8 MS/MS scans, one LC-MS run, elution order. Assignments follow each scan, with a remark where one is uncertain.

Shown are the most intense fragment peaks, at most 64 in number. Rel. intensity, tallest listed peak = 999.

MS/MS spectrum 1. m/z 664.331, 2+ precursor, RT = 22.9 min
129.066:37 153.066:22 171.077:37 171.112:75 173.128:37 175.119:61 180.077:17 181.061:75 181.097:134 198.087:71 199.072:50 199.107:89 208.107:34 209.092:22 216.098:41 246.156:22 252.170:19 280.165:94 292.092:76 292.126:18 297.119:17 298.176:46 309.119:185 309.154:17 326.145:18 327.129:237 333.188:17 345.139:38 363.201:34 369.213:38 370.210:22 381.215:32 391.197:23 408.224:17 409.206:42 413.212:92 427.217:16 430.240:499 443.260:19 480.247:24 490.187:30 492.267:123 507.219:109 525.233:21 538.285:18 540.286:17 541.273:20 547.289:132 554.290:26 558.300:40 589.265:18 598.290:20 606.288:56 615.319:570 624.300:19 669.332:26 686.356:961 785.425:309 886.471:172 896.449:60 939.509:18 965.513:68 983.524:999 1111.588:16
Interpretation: QSQ(+0.98)PTVAGQPSAR, 0.60; Q(+0.98)SQPTVAGQPSAR, 0.40
Peak annotations, assuming the first: 175.119: y1 +R, 246.156: y2 +A, 333.188: y3 +S, 430.240: y4 +P, 558.300: y5 +Q, 615.319: y6 +G, 686.356: y7 +A, 785.425: y8 +V, 886.471: y9 +T, 983.524: y10 +P, 492.267: y10(2+), 216.098: b2 +QS, 345.139: b3 +Q(+0.98), 413.212: y4-NH3, 540.286: y5-H2O, 541.273: y5-NH3, 598.290: y6-NH3, 669.332: y7-NH3, 965.513: y10-H2O, 198.087: b2-H2O, 199.072: b2-NH3, 327.129: b3-H2O, 525.233: b5-H2O, 624.300: b6-H2O, 129.066: internal AG, 171.112: internal VA, 181.097: internal PT-H2O, 199.107: internal PT, 280.165: internal PTV-H2O, 298.176: internal PTV, 369.213: internal PTVA, 427.217: internal Q(+0.98)PTV, 554.290: internal PTVAGQ

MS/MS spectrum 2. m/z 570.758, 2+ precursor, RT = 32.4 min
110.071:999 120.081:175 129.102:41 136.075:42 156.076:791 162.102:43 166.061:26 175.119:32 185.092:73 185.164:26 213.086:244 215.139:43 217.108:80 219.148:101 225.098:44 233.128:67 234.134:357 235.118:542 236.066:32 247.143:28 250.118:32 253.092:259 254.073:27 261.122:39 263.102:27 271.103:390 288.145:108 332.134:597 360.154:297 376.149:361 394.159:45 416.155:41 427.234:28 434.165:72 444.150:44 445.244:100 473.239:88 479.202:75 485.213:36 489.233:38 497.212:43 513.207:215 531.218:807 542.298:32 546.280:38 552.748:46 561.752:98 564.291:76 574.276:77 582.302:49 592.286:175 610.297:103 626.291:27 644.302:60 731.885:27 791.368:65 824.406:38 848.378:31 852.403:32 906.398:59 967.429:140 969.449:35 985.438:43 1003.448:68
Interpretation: HPDFLPYDH, 0.99
Peak annotations: 156.076: y1 +H, 271.103: y2 +D, 434.165: y3 +Y, 531.218: y4 +P, 644.302: y5 +L, 791.368: y6 +F, 906.398: y7 +D, 1003.448: y8 +P, 235.118: b2 +HP, 497.212: b4 +DF, 610.297: b5 +L, 985.438: b8 +PYD, 253.092: y2-H2O, 416.155: y3-H2O, 513.207: y4-H2O, 626.291: y5-H2O, 217.108: b2-H2O, 332.134: b3-H2O, 479.202: b4-H2O, 592.286: b5-H2O, 852.403: b7-H2O, 967.429: b8-H2O, 582.302: a5, 561.752: precursor-H2O(2+), 185.092: internal PD-CO, 213.086: internal PD, 233.128: internal PY-CO, 261.122: internal PY, 263.102: internal DF, 360.154: internal PDF, 376.149: internal PYD, 473.239: internal PDFL, 489.233: internal LPYD, 110.071: imm(H), 120.081: imm(F), 136.075: imm(Y)

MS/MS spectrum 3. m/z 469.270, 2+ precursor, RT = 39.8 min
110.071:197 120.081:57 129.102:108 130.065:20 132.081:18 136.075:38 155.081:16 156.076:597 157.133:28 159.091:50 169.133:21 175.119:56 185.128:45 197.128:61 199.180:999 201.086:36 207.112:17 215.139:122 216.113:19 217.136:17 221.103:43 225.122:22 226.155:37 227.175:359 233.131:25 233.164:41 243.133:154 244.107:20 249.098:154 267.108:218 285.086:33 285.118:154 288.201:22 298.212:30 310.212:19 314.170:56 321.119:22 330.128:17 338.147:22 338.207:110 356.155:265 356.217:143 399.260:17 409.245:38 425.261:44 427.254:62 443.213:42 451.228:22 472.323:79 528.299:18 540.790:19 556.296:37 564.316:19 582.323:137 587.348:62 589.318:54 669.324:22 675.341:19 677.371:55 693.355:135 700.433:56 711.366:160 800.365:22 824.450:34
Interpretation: LLEILAEH, 0.99
Peak annotations: 156.076: y1 +H, 285.118: y2 +E, 356.155: y3 +A, 582.323: y5 +IL, 711.366: y6 +E, 824.450: y7 +L, 227.175: b2 +LL, 356.217: b3 +E, 267.108: y2-H2O, 338.147: y3-H2O, 451.228: y4-H2O, 564.316: y5-H2O, 693.355: y6-H2O, 338.207: b3-H2O, 199.180: a2, 157.133: internal LA-CO, 185.128: internal LA, 201.086: internal AE, 215.139: internal LE-CO, 225.122: internal LE-H2O, 243.133: internal LE, 298.212: internal ILA, 314.170: internal LAE, 427.254: internal EILA, 110.071: imm(H)

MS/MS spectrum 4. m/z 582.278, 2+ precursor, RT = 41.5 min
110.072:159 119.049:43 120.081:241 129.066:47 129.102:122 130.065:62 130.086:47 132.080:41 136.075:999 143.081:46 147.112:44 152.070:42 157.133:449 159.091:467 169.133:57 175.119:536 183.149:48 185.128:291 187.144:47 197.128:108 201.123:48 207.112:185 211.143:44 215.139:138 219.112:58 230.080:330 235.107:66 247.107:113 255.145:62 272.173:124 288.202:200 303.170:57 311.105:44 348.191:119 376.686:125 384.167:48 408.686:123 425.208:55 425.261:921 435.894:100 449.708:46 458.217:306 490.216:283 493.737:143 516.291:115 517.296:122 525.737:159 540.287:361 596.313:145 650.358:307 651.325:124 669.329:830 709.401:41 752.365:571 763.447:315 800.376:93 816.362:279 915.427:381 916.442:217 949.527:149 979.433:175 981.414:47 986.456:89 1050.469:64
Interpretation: LAYM(+15.99)EDHLR, 0.99
Peak annotations: 175.119: y1 +R, 288.202: y2 +L, 425.261: y3 +H, 540.287: y4 +D, 669.329: y5 +E, 816.362: y6 +M(+15.99), 408.686: y6(2+), 979.433: y7 +Y, 490.216: y7(2+), 1050.469: y8 +A, 525.737: y8(2+), 185.128: b2 +LA, 348.191: b3 +Y, 651.325: y5-H2O, 752.365: y6-CH4SO, 376.686: y6-CH4SO(2+), 915.427: y7-CH4SO, 458.217: y7-CH4SO(2+), 493.737: y8-CH4SO(2+), 157.133: a2, 207.112: internal AY-CO, 235.107: internal AY, 311.105: internal YM(+15.99), 110.072: imm(H), 136.075: imm(Y)

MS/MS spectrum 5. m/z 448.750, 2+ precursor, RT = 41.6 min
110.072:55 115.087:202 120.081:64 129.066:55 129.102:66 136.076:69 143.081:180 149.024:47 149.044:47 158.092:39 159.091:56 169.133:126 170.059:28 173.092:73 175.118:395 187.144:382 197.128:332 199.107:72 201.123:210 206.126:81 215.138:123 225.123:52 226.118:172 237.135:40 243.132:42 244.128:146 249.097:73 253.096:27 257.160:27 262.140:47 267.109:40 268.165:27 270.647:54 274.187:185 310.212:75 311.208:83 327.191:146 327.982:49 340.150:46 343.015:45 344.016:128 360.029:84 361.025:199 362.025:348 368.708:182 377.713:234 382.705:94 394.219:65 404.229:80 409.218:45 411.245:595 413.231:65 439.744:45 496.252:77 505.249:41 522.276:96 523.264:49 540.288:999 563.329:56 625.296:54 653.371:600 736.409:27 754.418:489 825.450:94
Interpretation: AATLEHVR, 0.99
Peak annotations: 175.118: y1 +R, 274.187: y2 +V, 411.245: y3 +H, 540.288: y4 +E, 270.647: y4(2+), 653.371: y5 +L, 327.191: y5(2+), 754.418: y6 +T, 377.713: y6(2+), 825.450: y7 +A, 413.231: y7(2+), 143.081: b2 +AA, 244.128: b3 +T, 158.092: y1-NH3, 257.160: y2-NH3, 394.219: y3-NH3, 522.276: y4-H2O, 523.264: y4-NH3, 736.409: y6-H2O, 368.708: y6-H2O(2+), 404.229: y7-H2O(2+), 226.118: b3-H2O, 115.087: a2, 439.744: precursor-H2O(2+), 173.092: internal AT, 187.144: internal TL-CO, 197.128: internal TL-H2O, 215.138: internal TL, 225.123: internal LE-H2O, 237.135: internal HV, 243.132: internal LE, 249.097: internal EH-H2O, 267.109: internal EH, 110.072: imm(H)

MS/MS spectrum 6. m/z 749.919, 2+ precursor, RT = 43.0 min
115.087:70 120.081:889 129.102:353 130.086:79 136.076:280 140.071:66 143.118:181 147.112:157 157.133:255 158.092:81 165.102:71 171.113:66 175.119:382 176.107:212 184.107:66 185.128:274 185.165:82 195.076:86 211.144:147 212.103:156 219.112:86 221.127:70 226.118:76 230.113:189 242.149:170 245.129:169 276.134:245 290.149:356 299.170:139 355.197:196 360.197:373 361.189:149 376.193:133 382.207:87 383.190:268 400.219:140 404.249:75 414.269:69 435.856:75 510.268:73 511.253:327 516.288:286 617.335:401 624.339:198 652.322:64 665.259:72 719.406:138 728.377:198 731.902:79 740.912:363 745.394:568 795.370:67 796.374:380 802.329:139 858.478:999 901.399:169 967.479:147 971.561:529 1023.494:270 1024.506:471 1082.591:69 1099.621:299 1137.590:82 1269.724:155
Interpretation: QTGLQILQTGVGQR, 0.99
Peak annotations: 175.119: y1 +R, 360.197: y3 +GQ, 516.288: y5 +GV, 617.335: y6 +T, 745.394: y7 +Q, 858.478: y8 +L, 971.561: y9 +I, 1099.621: y10 +Q, 1269.724: y12 +GL, 230.113: b2 +QT, 400.219: b4 +GL, 158.092: y1-NH3, 1082.591: y10-NH3, 212.103: b2-H2O, 382.207: b4-H2O, 383.190: b4-NH3, 510.268: b5-H2O, 511.253: b5-NH3, 624.339: b6-NH3, 740.912: precursor-H2O(2+), 143.118: internal GL-CO, 171.113: internal GL, 242.149: internal LQ, 299.170: internal GLQ

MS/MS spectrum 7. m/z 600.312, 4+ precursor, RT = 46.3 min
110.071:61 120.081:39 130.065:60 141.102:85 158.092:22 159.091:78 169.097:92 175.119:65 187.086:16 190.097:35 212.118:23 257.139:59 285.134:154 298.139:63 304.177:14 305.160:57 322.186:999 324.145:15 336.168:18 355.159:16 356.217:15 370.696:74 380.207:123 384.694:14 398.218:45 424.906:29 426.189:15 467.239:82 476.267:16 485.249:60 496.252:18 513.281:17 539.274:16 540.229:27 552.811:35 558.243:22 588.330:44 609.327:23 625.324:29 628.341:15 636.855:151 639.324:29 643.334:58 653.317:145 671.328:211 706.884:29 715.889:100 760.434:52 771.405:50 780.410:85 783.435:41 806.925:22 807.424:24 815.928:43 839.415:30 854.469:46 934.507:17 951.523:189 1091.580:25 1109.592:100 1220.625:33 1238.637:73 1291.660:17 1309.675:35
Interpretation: HFLSWPAEGTPASTRPLLDFR, 0.99
Peak annotations: 175.119: y1 +R, 322.186: y2 +F, 760.434: y6, 552.811: y9(2+) +STR, 588.330: y10(2+) +A, 636.855: y11(2+) +P, 424.906: y11(3+), 715.889: y13(2+) +GT, 780.410: y14(2+) +E, 815.928: y15(2+) +A, 285.134: b2 +HF, 398.218: b3 +L, 485.249: b4 +S, 671.328: b5 +W, 336.168: b5(2+), 384.694: b6(2+) +P, 839.415: b7 +A, 158.092: y1-NH3, 304.177: y2-H2O, 305.160: y2-NH3, 628.341: y11-NH3(2+), 706.884: y13-H2O(2+), 771.405: y14-H2O(2+), 806.925: y15-H2O(2+), 380.207: b3-H2O, 467.239: b4-H2O, 653.317: b5-H2O, 257.139: a2, 643.334: a5, 141.102: internal PA-CO, 169.097: internal PA, 298.139: internal PAE, 355.159: internal PAEG, 513.281: internal PASTR, 110.071: imm(H), 120.081: imm(F), 159.091: imm(W), 807.424: y15-H2O(2+) M+1

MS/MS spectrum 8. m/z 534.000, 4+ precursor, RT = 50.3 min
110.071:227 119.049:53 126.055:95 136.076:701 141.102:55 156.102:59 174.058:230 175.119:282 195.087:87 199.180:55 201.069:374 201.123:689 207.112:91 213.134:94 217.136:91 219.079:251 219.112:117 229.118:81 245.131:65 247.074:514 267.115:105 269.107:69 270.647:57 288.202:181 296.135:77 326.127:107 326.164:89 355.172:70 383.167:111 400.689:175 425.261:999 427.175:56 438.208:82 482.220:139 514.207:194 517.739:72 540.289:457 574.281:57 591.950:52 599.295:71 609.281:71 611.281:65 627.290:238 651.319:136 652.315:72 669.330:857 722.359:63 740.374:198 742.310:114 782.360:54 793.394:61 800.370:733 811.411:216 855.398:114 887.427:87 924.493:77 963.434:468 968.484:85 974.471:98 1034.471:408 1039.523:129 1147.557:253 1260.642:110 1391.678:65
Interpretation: MDISTGHMILAYMEDHLR, 0.99
Peak annotations: 175.119: y1 +R, 288.202: y2 +L, 425.261: y3 +H, 213.134: y3(2+), 540.289: y4 +D, 270.647: y4(2+), 669.330: y5 +E, 800.370: y6 +M, 400.689: y6(2+), 963.434: y7 +Y, 482.220: y7(2+), 1034.471: y8 +A, 517.739: y8(2+), 1147.557: y9 +L, 574.281: y9(2+), 1260.642: y10 +I, 1391.678: y11 +M, 887.427: y15(2+), 591.950: y15(3+), 247.074: b2 +MD, 651.319: y5-H2O, 326.164: y5-H2O(2+), 782.360: y6-H2O, 219.079: a2, 195.087: internal GH, 201.123: internal IS, 217.136: internal MI-CO, 229.118: internal DI, 245.131: internal MI, 269.107: internal HM, 296.135: internal TGH, 326.127: internal GHM, 383.167: internal STGH, 427.175: internal TGHM, 110.071: imm(H), 136.076: imm(Y)

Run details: The sample was obtained from Homo sapiens. Fragmentation was carried out by HCD.